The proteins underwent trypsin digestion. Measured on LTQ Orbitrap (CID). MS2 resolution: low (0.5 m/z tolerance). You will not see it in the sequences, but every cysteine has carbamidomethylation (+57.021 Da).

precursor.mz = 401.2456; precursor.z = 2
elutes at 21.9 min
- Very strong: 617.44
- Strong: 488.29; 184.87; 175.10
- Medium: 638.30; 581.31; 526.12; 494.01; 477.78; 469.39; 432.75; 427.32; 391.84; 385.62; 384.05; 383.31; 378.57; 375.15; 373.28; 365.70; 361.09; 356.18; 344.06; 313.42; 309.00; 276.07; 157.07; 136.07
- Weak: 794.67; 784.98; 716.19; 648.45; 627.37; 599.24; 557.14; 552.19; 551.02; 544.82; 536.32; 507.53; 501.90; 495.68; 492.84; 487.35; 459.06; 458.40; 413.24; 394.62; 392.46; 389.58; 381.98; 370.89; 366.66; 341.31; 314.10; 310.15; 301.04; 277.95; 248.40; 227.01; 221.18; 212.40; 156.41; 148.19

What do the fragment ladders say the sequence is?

From precursor m/z 401.2456 and charge 2+, the neutral mass comes to 800.477 Da.

y ladder from the C-terminus, baseline water + proton = 19.018:
y1 175.10: +156.08 = R
y2 276.07: +100.97 = T
y3 375.15: +99.08 = V
y4 488.29: +113.14 = L/I
y5 617.44: +129.15 = E
Step from the last y ion to MH+: 184.04 = possibly A + L/I, or P + S (order not shown)

b series, read from the N-terminus, beginning at a proton (1.007):
b2 184.87: +183.86 = possibly A + L/I, or P + S (order not shown)
b3 314.10: +129.23 = E
b4 427.32: +113.22 = L/I
b5 526.12: +98.80 = V
b6 627.37: +101.25 = T
MH+ less water exceeds the last b ion by 156.10, corresponding to R

Partial sequence: <gap 183.86>ELVTR. Any L could be I.

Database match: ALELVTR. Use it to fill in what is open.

183.86 = AL (calculated 184.121)
Whole peptide: calculated 800.476 Da, measured 800.477.

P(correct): 99%
Ions assigned:
ion	m/z
y1	175.10
y2	276.07
y3	375.15
y4	488.29
y5	617.44
y6++	365.70
b2	184.87
b3	314.10
b4	427.32
b5	526.12
b6	627.37
a2 or y1-H2O	157.07